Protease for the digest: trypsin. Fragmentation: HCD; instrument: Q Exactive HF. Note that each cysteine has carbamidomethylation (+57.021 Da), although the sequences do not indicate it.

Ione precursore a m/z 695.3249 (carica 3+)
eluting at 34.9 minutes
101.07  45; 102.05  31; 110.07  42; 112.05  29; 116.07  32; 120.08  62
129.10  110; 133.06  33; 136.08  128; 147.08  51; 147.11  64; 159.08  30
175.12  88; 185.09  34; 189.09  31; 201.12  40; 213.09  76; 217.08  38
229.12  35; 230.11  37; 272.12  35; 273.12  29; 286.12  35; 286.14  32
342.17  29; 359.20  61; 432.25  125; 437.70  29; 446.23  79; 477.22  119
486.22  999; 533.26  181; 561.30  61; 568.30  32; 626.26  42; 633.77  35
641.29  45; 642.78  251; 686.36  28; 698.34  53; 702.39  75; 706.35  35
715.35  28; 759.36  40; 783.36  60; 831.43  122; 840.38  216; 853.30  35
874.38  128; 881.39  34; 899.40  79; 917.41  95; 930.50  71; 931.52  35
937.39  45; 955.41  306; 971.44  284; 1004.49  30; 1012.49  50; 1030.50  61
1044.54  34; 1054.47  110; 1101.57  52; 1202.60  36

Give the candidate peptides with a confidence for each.
- ESQKLEDSIVDGSYSSPSR | 0.90

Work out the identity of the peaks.
ion	m/z
immonium Q	101.07
a1	102.05
immonium Y	136.08
y1	175.12
a2	189.09
b2	217.08
internal-VDG	272.12
y3-17	342.17
y3	359.20
y4	446.23
y5	533.26
b5-18	568.30
b6	715.35
y7	783.36
y8	840.38
b8-18	899.40
b8	917.41
y9-18	937.39
y9	955.41
b9-18	1012.49
b9	1030.50
y10	1054.47